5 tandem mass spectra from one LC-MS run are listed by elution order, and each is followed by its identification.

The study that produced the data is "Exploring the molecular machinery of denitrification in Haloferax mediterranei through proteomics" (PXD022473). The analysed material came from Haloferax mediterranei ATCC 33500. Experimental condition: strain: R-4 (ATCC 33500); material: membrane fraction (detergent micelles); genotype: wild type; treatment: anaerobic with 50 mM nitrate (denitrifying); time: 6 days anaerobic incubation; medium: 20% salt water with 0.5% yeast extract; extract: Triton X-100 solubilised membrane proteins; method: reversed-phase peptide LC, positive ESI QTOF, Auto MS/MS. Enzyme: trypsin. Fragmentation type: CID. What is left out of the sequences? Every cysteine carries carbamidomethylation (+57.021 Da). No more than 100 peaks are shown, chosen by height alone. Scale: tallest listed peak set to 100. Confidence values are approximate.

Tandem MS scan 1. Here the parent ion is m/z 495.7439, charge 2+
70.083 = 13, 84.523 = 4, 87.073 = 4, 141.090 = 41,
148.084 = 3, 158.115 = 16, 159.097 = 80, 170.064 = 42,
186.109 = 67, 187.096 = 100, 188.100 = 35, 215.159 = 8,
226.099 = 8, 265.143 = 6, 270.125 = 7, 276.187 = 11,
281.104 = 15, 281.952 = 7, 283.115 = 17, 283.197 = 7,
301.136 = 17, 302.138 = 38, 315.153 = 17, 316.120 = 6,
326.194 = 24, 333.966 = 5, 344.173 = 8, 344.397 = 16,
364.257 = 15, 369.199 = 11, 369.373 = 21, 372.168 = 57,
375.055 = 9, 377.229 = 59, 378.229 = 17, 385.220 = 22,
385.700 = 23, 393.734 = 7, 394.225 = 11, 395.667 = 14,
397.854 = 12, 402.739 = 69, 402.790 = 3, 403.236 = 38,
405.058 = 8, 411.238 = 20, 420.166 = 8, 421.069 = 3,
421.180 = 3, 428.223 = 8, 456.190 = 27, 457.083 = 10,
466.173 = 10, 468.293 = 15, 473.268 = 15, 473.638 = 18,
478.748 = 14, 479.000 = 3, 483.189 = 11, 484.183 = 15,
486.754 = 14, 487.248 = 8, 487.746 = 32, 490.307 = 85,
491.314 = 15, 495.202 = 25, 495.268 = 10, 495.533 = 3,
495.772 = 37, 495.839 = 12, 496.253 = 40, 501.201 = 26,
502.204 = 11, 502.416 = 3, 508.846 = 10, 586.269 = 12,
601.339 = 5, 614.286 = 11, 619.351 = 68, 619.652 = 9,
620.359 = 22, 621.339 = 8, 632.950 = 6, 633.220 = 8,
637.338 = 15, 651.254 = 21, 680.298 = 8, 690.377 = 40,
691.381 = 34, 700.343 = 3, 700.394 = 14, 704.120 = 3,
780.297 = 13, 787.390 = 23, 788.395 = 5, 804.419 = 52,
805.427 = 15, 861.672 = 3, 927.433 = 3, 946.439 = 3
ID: GENAELTTR (confidence 98%)
Intensity explained: 25%; Order not fixed by the main ion series: G1-E2, T7-R9
Ions assigned:
490.307,y4
619.351,y5
690.377,y6
804.419,y7
501.201,b5
614.286,b6
473.268,y4-NH3
601.339,y5-H2O
787.390,y7-NH3
483.189,b5-H2O
484.183,b5-NH3
486.754,precursor-H2O 2+
487.248,precursor-NH3 2+
428.223,internal-NAEL
491.314,y4 M+1
502.204,b5 M+1
620.359,y5 M+1
691.381,y6 M+1
788.395,y7-NH3 M+1
805.427,y7 M+1

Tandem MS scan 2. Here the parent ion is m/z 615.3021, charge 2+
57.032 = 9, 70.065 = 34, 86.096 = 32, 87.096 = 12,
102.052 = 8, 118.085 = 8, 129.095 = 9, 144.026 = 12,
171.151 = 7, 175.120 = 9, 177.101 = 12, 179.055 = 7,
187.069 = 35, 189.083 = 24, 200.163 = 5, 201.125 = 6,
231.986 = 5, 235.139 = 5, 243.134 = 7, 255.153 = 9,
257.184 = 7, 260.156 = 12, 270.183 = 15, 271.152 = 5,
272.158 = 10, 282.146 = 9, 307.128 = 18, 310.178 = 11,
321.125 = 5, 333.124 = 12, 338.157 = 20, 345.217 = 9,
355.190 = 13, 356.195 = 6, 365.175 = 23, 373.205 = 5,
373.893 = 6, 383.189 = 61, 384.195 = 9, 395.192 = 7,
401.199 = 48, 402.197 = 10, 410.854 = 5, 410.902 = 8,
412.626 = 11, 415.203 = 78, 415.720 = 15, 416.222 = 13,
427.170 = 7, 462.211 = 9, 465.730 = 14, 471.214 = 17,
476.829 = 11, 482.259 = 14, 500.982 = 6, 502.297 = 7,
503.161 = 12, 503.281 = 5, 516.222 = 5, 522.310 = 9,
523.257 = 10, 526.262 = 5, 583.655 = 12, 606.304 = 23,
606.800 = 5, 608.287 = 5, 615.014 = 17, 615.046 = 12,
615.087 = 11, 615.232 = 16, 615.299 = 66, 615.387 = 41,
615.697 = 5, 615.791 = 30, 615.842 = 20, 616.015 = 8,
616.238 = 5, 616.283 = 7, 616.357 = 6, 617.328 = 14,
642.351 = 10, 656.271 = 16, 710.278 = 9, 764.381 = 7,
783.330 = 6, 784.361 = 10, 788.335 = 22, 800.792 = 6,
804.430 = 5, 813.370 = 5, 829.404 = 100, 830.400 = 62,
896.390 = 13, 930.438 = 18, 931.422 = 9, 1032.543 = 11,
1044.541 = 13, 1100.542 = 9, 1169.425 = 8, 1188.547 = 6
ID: EGLTPDDVVER (confidence 99%)
Intensity explained: 44%; Order not fixed by the main ion series: P5-D6, V8-E10
Ions assigned:
175.120,y1
502.297,y4
617.328,y5
829.404,y7
415.203,y7 2+
930.438,y8
465.730,y8 2+
1100.542,y10
187.069,b2
401.199,b4
282.146,b3-H2O
383.189,b4-H2O
102.052,a1
272.158,a3
373.205,a4
606.304,precursor-H2O 2+
615.299,precursor 2+
70.065,imm P
86.096,imm L/I
384.195,b4-H2O M+1
830.400,y7 M+1

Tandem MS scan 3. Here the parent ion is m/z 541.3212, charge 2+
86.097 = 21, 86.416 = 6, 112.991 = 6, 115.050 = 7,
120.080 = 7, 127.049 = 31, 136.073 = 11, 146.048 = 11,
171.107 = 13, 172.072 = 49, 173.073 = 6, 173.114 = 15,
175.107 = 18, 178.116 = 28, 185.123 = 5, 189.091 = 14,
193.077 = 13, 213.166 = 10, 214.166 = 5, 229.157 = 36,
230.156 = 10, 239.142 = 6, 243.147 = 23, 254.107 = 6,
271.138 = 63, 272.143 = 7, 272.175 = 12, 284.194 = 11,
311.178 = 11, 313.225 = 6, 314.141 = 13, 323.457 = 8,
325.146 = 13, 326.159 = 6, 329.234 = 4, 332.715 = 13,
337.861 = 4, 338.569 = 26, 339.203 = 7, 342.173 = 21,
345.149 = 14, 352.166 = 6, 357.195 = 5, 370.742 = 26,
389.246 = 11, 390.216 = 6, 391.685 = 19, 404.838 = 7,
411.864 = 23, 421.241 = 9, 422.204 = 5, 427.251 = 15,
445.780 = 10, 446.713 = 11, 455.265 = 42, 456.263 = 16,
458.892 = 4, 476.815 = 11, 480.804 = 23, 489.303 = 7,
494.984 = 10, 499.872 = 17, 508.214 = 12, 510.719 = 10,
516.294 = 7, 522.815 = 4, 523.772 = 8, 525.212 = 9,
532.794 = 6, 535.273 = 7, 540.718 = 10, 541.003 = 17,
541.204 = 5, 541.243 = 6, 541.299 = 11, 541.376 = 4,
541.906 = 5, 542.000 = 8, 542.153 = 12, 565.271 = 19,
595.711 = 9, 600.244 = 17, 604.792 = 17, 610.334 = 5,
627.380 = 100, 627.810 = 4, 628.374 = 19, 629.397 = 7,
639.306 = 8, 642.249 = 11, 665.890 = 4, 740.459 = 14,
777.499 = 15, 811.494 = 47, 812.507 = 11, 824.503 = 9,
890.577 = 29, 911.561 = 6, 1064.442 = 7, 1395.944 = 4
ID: GNVALPLIER (confidence 98%)
Intensity explained: 32%; Order not fixed by the main ion series: G1-N2, P6-R10
Ions assigned:
627.380,y5
740.459,y6
370.742,y6 2+
811.494,y7
172.072,b2
271.138,b3
342.173,b4
455.265,b5
254.107,b3-NH3
325.146,b4-NH3
243.147,a3
284.194,internal-VAL
86.097,imm L/I
173.073,b2 M+1
272.143,b3 M+1

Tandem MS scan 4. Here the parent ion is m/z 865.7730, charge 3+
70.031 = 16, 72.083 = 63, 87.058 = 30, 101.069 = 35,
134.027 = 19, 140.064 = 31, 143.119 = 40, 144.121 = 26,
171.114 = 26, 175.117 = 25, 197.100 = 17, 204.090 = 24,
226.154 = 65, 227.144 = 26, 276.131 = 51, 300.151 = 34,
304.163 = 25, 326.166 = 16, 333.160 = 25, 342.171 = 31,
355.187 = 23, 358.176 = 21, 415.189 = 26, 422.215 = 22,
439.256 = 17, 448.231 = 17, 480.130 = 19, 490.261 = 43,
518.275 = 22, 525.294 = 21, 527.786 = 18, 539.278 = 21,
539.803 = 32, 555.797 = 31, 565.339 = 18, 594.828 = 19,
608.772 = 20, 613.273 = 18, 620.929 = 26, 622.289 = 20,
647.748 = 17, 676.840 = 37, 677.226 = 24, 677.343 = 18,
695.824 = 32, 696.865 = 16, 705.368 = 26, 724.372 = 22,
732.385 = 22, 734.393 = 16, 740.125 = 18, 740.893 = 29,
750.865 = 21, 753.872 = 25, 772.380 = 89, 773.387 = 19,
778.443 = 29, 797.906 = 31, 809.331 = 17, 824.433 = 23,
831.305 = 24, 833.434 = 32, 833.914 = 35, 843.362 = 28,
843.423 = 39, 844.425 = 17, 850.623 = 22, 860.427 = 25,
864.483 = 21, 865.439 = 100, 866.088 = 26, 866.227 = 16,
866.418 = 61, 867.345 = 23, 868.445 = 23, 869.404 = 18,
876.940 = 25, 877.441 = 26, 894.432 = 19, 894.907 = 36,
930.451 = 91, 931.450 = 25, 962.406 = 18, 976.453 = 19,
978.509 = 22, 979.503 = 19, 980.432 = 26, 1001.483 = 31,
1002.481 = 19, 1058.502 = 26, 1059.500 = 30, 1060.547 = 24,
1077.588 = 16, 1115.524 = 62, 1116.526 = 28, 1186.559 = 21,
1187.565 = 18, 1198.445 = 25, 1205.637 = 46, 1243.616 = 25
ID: GLEPKPEINVQFGAGGASAPEELER (confidence 99%)
Intensity explained: 50%; Order not fixed by the main ion series: G1-L2, P4-K5, P6-N9, P20-L23
Ions assigned:
175.117,y1
304.163,y2
772.380,y6
843.423,y7
422.215,y7 2+
930.451,y8
1001.483,y9
1058.502,y10
1115.524,y11
1186.559,y12
1243.616,y13
622.289,y13 2+
695.824,y14 2+
171.114,b2
300.151,b3
525.294,b5
978.509,b9
1077.588,b10
1205.637,b11
705.368,b13 2+
740.893,b14 2+
797.906,b16 2+
833.434,b17 2+
876.940,b18 2+
750.865,y15-H2O 2+
1060.547,b10-NH3
594.828,b11-NH3 2+
696.865,b13-NH3 2+
732.385,b14-NH3 2+
824.433,b17-H2O 2+
868.445,b18-NH3 2+
143.119,a2
226.154,internal-PK
276.131,internal-QF
72.083,imm V
101.069,imm Q
773.387,y6 M+1
844.425,y7 M+1
877.441,b18 2+ M+1
931.450,y8 M+1
1002.481,y9 M+1
1059.500,y10 M+1
1116.526,y11 M+1
1187.565,y12 M+1

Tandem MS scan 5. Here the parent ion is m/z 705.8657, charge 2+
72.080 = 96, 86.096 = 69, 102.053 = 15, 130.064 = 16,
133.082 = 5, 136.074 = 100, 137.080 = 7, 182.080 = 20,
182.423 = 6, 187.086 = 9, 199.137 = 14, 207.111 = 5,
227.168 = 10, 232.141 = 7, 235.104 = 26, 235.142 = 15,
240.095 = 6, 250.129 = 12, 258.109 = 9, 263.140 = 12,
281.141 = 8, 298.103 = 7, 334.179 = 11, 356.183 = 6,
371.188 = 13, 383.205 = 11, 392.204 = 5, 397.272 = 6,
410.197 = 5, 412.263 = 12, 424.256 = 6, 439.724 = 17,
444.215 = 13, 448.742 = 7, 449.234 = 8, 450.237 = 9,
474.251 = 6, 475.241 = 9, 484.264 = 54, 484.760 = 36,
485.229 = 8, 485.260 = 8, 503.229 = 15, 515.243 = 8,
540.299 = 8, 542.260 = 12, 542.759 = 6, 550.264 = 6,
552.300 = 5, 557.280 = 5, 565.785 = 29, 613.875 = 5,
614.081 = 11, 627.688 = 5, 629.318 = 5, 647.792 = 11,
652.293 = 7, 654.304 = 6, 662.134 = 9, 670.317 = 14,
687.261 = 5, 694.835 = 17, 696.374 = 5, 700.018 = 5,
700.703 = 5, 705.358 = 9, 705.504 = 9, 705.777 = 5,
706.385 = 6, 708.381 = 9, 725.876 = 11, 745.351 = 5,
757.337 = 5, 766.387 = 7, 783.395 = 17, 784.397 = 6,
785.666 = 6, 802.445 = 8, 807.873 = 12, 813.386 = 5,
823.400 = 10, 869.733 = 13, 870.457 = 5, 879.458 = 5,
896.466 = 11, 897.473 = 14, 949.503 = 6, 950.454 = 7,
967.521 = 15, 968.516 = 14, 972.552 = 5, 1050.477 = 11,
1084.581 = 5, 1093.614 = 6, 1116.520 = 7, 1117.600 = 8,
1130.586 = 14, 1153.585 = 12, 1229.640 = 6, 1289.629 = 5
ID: EQGIGGQIIAYVY (confidence 99%)
Intensity explained: 41%; Order not fixed by the main ion series: E1-Q2, G3-G5
Ions assigned:
182.080,y1
444.215,y3
515.243,y4
258.109,b2
485.229,b5
542.260,b6
670.317,b7
783.395,b8
896.466,b9
967.521,b10
1130.586,b11
1229.640,b12
263.140,y2-H2O
240.095,b2-H2O
298.103,b3-NH3
410.197,b4-H2O
652.293,b7-H2O
766.387,b8-NH3
879.458,b9-NH3
949.503,b10-H2O
102.053,a1
72.080,imm V
86.096,imm L/I
136.074,imm Y
784.397,b8 M+1
968.516,b10 M+1